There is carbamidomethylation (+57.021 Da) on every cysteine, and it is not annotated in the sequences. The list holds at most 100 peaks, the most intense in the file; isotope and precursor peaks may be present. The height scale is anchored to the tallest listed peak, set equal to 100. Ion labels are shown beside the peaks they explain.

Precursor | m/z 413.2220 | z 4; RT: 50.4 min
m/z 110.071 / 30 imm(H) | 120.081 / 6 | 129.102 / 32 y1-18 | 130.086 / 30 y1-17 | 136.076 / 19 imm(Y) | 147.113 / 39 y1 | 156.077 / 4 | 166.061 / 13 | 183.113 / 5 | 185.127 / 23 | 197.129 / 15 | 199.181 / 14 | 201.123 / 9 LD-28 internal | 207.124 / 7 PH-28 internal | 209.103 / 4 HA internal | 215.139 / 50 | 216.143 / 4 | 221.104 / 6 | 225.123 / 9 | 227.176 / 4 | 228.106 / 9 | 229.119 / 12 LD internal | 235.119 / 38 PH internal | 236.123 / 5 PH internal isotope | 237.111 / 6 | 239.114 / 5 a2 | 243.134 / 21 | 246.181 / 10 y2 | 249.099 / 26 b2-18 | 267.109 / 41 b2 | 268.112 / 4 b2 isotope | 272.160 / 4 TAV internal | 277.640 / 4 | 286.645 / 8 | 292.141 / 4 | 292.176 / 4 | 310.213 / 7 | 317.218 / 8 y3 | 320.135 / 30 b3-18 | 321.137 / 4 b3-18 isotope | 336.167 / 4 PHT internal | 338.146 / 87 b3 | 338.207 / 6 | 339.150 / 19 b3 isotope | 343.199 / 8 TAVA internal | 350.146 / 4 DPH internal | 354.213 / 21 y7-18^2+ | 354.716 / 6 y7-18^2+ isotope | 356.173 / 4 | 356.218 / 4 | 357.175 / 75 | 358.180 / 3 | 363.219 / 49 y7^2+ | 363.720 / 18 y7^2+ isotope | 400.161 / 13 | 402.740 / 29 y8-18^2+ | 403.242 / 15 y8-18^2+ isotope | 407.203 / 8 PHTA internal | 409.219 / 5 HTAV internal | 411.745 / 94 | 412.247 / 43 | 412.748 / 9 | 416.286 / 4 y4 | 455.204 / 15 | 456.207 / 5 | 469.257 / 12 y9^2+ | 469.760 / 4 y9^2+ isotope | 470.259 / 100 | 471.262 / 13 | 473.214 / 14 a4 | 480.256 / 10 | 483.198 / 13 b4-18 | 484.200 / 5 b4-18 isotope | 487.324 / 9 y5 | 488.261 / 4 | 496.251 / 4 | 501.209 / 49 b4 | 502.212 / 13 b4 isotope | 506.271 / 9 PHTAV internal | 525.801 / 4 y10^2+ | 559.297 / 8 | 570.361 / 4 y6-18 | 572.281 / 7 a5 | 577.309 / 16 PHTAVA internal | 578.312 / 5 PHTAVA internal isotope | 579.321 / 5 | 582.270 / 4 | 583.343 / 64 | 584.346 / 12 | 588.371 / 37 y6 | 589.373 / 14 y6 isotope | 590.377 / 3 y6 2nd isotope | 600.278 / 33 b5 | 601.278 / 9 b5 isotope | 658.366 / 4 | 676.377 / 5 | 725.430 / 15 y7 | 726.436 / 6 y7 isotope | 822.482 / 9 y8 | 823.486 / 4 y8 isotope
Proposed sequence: EHAYVLDPHTAVAVK (near certain)
PTMs: none
Chemical formula: C75H116N20O22
Calculated mass: 1648.8573 Da
Share of listed intensity explained: 56%
Bond coverage: 13 of 14
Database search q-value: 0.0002

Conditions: Proteins were digested with trypsin. Run on Orbitrap Exploris 480, fragmented with HCD.